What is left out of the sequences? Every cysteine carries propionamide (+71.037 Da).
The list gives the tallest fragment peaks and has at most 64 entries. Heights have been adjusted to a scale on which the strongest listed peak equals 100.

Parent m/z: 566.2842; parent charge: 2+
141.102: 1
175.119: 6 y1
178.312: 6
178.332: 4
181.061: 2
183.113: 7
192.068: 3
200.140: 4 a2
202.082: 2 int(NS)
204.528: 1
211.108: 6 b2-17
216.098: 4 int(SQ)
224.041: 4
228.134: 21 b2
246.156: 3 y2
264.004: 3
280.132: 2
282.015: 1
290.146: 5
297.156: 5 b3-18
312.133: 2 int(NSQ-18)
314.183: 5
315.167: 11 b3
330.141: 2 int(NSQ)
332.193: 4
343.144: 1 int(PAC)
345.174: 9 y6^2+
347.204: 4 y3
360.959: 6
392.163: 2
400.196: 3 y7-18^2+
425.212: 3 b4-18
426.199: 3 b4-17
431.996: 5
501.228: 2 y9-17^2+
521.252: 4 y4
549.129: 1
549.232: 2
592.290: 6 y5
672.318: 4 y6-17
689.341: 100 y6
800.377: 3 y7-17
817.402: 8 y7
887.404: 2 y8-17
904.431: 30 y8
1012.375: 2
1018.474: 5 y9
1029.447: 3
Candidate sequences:
1. LNSQPACTAR (prob. 0.99)
Modified residues: only the fixed ones; Molecular formula: C45H78N16O16S; Error: +3.2 ppm; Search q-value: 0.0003; Order not shown by the fragments: none

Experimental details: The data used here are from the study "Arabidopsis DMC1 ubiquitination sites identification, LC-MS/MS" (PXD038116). Digested with trypsin. Instrument for these spectra: Orbitrap Fusion Lumos.